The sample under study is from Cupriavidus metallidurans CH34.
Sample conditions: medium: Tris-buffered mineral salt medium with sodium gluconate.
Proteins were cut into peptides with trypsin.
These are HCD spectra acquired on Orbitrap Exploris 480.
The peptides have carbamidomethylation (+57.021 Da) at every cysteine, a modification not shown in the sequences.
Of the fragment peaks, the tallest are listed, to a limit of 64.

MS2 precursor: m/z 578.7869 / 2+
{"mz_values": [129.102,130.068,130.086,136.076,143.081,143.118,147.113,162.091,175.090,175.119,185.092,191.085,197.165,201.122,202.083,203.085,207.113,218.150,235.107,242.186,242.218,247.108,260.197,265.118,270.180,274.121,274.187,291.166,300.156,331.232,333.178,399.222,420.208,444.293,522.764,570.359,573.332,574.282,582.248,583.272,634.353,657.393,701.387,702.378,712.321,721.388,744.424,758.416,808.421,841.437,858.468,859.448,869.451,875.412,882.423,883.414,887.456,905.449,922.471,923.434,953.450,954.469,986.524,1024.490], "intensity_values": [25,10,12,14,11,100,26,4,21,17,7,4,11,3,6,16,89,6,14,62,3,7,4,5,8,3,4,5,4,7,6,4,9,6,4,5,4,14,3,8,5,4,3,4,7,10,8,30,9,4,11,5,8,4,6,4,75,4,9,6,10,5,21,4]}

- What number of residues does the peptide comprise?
  11 amino acid residues.

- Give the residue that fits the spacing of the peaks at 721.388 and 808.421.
  The residue mass of serine (S) is 87.032, which matches the gap of 87.033.

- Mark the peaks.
  y1 at 147.113, y2 at 260.197, y3 at 331.232, y6 at 634.353, y7 at 721.388, y8 at 808.421, y9 at 922.471, b2 at 235.107, y1-H2O at 129.102, y1-NH3 at 130.086, y2-H2O at 242.186, y6-CH4SO at 570.359, y7-CH4SO at 657.393, y8-CH4SO at 744.424, y9-CH4SO at 858.468, y9-NH3 at 905.449, a2 at 207.113

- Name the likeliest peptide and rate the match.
    SFNSSGM[+15.9949]VAIK [99%]
Another precursor seems to contribute: MAAGLEYSGEK [z=2] - b2 at 203.085, b3 at 274.121, y3 at 333.178, y4 at 420.208, y5 at 583.272, y8 at 882.423, y9 at 953.450, y10 at 1024.490